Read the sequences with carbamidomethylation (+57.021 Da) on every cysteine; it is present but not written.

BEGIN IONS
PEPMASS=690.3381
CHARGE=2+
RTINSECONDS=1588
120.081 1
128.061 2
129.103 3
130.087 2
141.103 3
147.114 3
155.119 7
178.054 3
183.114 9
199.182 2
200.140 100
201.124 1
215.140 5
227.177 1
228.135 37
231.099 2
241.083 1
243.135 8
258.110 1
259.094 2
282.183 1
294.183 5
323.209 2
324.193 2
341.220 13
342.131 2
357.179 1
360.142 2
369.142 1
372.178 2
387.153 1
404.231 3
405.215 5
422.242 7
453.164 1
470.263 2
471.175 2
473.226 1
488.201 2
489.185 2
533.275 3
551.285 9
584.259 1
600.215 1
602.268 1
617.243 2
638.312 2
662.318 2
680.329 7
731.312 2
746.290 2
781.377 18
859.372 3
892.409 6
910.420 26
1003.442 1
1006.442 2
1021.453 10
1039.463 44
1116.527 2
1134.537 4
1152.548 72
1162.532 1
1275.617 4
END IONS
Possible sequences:
1. NILEETEEQFK (0.99)
Matched intensity: 88%; Cleavages seen: 9 of 10; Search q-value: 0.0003; Precursor neutral mass: 1378.662 Da
Fragment assignments: y1+ = 147.114, y2+ = 294.183, y3+ = 422.242, y4+ = 551.285, y5+ = 680.329, y6+ = 781.377, y7+ = 910.420, y8+ = 1039.463, y9+ = 1152.548, b2+ = 228.135, b3+ = 341.220, b4+ = 470.263, y1-H2O+ = 129.103, y1-NH3+ = 130.087, y3-H2O+ = 404.231, y3-NH3+ = 405.215, y4-H2O+ = 533.275, y5-H2O+ = 662.318, y7-H2O+ = 892.409, y8-H2O+ = 1021.453, y9-H2O+ = 1134.537, b3-H2O+ = 323.209, b3-NH3+ = 324.193, a2+ = 200.140, IL-CO internal = 199.182, LE-CO internal = 215.140, IL internal = 227.177, ET internal = 231.099, EE-H2O internal = 241.083, LE internal = 243.135, EQ internal = 258.110, EE internal = 259.094, EET-H2O internal = 342.131, EET internal = 360.142, EEQ-H2O internal = 369.142, LEE internal = 372.178, EEQ internal = 387.153, LEET internal = 473.226, TEEQ internal = 488.201, EETE internal = 489.185, Imm-F = 120.081

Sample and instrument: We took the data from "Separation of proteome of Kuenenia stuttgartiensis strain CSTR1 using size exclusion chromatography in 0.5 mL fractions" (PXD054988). The sample analysed here came from Candidatus Kuenenia stuttgartensis. Experimental condition: run type: fraction series; strain: CSTR1; material: cell extract; extract: size exclusion fraction F3 (0.5 mL); fraction: F3. For digestion, trypsin was used. Instrument = Orbitrap Fusion; fragmentation = HCD.